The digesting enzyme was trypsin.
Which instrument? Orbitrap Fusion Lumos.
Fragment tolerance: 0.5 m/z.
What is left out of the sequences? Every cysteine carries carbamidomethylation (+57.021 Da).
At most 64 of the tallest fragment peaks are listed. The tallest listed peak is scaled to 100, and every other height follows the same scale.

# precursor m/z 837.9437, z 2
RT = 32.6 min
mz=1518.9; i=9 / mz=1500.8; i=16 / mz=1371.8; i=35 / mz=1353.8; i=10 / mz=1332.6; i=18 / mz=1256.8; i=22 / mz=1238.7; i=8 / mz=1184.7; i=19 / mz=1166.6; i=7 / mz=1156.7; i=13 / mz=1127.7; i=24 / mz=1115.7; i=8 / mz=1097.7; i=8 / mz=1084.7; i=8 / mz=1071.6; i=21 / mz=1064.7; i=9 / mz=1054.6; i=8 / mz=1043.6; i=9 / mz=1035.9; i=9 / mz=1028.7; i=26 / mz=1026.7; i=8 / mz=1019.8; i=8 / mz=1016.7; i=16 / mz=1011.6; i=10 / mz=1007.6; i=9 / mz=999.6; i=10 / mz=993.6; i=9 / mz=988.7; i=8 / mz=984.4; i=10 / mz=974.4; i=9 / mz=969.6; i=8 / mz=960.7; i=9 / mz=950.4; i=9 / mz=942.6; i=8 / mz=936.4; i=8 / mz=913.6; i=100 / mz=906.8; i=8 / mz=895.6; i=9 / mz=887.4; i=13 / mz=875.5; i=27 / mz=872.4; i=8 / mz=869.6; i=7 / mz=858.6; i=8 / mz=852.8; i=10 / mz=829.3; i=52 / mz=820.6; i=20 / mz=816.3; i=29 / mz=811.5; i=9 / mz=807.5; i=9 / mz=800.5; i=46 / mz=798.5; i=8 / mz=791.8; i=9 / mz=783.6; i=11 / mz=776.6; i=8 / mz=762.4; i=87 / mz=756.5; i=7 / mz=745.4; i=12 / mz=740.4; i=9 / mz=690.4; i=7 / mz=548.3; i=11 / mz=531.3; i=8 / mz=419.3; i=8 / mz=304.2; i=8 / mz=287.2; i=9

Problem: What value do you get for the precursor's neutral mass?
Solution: 1673.873 Da, found by subtracting 1.00728 from the m/z and multiplying the difference by 2.

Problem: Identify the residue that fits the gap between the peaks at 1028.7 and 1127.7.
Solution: The step is 99.0; valine (V) has residue mass 99.1 and matches it.

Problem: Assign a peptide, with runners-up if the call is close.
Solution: FRDEVDIPVITTNR, confident, 99%

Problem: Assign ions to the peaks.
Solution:
- y8+, 913.6
- b6+, 762.4
- precursor-H2O++, 829.3
- y7+, 800.5
- y12+, 1371.8
- b7+, 875.5
- y9+, 1028.7
- y10+, 1127.7
- y11+, 1256.8
- b9+, 1071.6
- b10+, 1184.7
- b13+, 1500.8
- a10+, 1156.7
- b6-NH3+, 745.4
- b4+, 548.3
- y9-NH3+, 1011.6
- b2-NH3+, 287.2
- y8-H2O+, 895.6
- a9+, 1043.6
- b9-NH3+, 1054.6
- b4-NH3+, 531.3
- b2+, 304.2
- b7-NH3+, 858.6
- b3+, 419.3
- b10-H2O+, 1166.6

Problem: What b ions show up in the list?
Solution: b2, b3, b4, b6, b7, b9, b10 and b13.

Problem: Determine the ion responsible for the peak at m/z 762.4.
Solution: Identity of m/z 762.4: b6+ - the first 6 residues (FRDEVD), charge 1+.